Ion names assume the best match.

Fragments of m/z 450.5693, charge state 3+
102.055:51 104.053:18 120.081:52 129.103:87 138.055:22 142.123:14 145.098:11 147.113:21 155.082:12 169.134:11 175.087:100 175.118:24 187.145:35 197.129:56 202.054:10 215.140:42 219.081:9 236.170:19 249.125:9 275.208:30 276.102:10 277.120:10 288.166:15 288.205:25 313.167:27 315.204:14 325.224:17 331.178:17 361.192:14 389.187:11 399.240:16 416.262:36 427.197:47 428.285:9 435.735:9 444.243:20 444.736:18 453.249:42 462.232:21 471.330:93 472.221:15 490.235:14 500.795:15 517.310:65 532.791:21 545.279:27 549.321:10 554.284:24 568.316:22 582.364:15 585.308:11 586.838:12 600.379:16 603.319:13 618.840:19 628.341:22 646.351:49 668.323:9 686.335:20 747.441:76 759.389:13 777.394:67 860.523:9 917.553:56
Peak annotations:
  175.118 y(1)
  288.205 y(2)
  416.262 y(3)
  517.310 y(4)
  646.351 y(5)
  777.394 y(6)
  453.249 y(7)^2+
  554.284 y(8)^2+
  399.240 y(3)-NH3
  628.341 y(5)-H2O
  759.389 y(6)-H2O
  444.243 y(7)-H2O^2+
  444.736 y(7)-NH3^2+
  545.279 y(8)-H2O^2+
  427.197 b(3)-H2O
  686.335 b(5)-H2O
  102.055 a(1)
  215.140 a(2)
  389.187 int(KME)
  104.053 imm. M
Proposed sequence: ELW[+15.9949]KMETQLR (70%) or ELWKM[+15.9949]ETQLR (30%)
Protein: Small ribosomal subunit protein uS4 (rps4, Q6LXN0)
Location: 40-49
Precursor neutral mass: 1348.686 Da
Likely co-fragmented peptide: LTAM[+15.9949]GIFEPVKK (3+, m/z 450.59): y(1) 147.113, y(2) 275.208, y(4) 471.330, b(5) 490.235, b(6) 603.319, y(6) 747.441, y(7) 860.523, y(8) 917.553

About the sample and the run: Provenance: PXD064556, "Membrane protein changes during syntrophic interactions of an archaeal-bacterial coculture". Species in the dataset: Nitratidesulfovibrio vulgaris str. Hildenborough and Methanococcus maripaludis S2. Recorded for this sample: treatment: monoculture; material: whole cells; medium: CCMA medium, anaerobic, 37 °C; time: stationary phase. Protein cleavage by trypsin. Measured on Orbitrap Exploris 480 (HCD).